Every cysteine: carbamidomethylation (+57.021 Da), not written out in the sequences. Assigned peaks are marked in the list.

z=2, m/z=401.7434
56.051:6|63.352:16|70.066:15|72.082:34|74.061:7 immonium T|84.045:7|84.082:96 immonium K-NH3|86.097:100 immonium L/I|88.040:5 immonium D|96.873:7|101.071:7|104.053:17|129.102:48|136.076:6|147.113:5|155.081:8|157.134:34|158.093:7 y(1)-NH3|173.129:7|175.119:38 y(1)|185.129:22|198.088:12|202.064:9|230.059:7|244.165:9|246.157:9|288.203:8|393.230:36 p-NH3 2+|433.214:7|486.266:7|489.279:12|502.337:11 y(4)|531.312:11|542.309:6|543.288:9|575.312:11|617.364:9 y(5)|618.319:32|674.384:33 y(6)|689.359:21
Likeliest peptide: KGDLITR
Estimated confidence: 95%
Alternative assignments: -
Calculated mass: 801.4709 Da
Precursor error: +1.7 ppm
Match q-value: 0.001
Neutral mass: 801.472 Da
Residues the ladder does not order: L4-T6

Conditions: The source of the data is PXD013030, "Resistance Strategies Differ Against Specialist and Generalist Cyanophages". The sample: organism: Synechococcus; treatment: cyanophage infection. The proteins underwent trypsin digestion. Note that the data were acquired on Q Exactive with HCD fragmentation.